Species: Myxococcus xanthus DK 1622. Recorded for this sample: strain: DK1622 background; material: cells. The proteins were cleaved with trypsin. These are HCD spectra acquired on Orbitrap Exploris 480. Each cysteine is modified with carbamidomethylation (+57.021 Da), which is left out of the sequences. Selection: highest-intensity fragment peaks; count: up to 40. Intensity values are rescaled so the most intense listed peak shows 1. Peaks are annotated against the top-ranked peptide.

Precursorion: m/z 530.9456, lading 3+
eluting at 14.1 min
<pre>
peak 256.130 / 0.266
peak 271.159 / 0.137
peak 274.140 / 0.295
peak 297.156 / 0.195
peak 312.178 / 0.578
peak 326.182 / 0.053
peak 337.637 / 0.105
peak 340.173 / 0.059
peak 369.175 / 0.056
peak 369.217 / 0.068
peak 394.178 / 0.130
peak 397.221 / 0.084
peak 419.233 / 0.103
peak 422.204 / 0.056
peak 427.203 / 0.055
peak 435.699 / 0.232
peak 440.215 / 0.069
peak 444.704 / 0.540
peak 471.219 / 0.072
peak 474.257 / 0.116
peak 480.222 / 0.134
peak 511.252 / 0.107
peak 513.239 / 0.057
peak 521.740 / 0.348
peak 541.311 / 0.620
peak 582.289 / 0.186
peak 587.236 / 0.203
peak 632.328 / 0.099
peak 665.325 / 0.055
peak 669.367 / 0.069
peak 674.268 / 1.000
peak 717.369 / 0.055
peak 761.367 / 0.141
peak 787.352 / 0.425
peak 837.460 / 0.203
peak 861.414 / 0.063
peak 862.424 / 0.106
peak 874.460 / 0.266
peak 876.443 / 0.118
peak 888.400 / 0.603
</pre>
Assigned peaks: 271.159 -> y5^2; 326.182 -> y6-H2O^2; 419.233 -> y8^2; 541.311 -> y5; 665.325 -> b8-H2O; 669.367 -> y6; 837.460 -> y8
Call: TAPAAEAAAPAQPATPR [tentative, 60%]; another sequence or form [tentative, 40%]